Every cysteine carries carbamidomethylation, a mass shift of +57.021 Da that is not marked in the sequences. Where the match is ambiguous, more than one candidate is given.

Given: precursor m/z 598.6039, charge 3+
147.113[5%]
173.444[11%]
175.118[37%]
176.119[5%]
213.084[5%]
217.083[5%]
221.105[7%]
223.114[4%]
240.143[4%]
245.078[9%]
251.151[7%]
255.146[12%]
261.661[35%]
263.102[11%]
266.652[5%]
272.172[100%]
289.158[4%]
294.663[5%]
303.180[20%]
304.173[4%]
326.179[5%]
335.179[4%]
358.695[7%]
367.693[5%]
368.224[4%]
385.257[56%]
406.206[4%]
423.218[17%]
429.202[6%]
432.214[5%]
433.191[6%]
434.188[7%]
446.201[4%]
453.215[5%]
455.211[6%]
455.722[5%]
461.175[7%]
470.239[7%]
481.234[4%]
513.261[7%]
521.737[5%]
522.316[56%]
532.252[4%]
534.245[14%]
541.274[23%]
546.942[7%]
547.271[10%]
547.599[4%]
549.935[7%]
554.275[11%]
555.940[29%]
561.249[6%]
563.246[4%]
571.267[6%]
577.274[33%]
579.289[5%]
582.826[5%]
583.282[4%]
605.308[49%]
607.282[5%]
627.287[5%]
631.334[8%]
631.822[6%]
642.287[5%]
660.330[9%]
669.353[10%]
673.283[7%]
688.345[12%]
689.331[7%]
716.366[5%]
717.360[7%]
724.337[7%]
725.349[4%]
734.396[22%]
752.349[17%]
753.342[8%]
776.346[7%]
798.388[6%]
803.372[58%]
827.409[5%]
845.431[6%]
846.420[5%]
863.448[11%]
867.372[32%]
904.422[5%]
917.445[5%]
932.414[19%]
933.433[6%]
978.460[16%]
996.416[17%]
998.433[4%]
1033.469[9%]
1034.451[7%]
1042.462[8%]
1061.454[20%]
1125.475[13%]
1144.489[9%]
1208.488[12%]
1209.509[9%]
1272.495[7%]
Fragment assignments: y1 +R (175.118), y2 +P (272.172), y3 +L (385.257), y4 +H (522.316), y4^2 (261.661), y5 +M(+15.99) (669.353), y5^2 (335.179), y6 +E (798.388), y8 +DE (1042.462), y8^2 (521.737), b3 +M(+15.99)RE (433.191), b6 +TAF (752.349), b7 +D (867.372), b7^2 (434.188), b8 +E (996.416), b10 +EM(+15.99) (1272.495), y2-17 (255.146), y3-17 (368.224), y5-64^2 (303.180), y6-64 (734.396), y7-18^2 (455.211), b4-64 (470.239), b5-64 (541.274), b6-64 (688.345), b7-64 (803.372), b8-64 (932.414), b9-64 (1061.454), b10-64 (1208.488), prec-64^3 (577.274)
Proposed peptide: M(+15.99)RETAFDEEM(+15.99)HLPR [confident, 99%]
Modified residues: oxidation on M1 and oxidation on M10
Formula: C74H116N22O26S2
Protein match: G-protein coupled receptor family C group 5 member B (Gprc5b, Q923Z0)
Protein positions: 315-328
Observed mass: 1792.790 Da
Order not fixed by the main ion series: M1-E3, T4-F6

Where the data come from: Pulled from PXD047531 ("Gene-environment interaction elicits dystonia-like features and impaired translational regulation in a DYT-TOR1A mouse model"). Taxon: Mus musculus. Conditions of this sample: material: cerebral cortex; treatment: naive (no nerve injury); fraction: 5. enzyme=trypsin. Spectra were recorded on Orbitrap Fusion using HCD fragmentation.